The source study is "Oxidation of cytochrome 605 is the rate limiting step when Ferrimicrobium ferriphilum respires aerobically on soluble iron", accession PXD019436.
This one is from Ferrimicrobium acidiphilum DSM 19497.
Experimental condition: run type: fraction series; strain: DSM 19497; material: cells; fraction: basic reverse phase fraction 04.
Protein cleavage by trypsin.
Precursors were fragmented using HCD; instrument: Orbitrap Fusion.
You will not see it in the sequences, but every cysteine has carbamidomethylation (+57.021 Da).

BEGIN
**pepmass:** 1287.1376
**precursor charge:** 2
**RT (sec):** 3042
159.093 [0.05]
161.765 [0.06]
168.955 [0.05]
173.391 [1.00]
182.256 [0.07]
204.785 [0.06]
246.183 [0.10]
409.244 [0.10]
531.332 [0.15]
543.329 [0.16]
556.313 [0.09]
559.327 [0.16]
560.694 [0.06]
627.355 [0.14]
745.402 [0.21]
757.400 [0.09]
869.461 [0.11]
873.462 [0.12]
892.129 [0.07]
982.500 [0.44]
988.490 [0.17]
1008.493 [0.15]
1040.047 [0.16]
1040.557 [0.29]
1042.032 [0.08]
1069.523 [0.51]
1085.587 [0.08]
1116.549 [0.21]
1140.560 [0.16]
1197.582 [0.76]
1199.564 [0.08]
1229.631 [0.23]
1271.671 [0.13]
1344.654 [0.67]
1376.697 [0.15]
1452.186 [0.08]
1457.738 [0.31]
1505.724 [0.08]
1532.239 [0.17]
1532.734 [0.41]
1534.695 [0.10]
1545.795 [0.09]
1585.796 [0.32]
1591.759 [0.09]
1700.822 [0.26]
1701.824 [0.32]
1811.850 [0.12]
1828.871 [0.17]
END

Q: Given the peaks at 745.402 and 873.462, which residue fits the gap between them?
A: The gap comes to 128.060. The residue that fits is glutamine (Q), residue mass 128.059.

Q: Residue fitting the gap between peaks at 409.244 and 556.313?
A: A gap of 147.069 fits phenylalanine (F), residue mass 147.068.

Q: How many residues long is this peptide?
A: 24 residues in total.

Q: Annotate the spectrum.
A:
246.183: y2 +VK
409.244: y3 +Y
556.313: y4 +F
627.355: y5 +A
982.500: y8 +PEE
1069.523: y9 +S
1140.560: y10 +A
1197.582: y11 +G
1344.654: y12 +F
1457.738: y13 +L
1585.796: y15 +GA
1700.822: y16 +D
1828.871: y17 +Q
559.327: b6
745.402: b7 +W
873.462: b8 +Q
988.490: b9 +D
1116.549: b11 +GA
1229.631: b12 +L
1376.697: b13 +F
1811.850: y17-NH3
531.332: a6
159.093: W immonium
1701.824: y16 isotope

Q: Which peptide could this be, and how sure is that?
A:
* AFLGGLWQDGALFGASPEEAFYVK - 99%

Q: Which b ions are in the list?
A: b6, b7, b8, b9, b11, b12 and b13.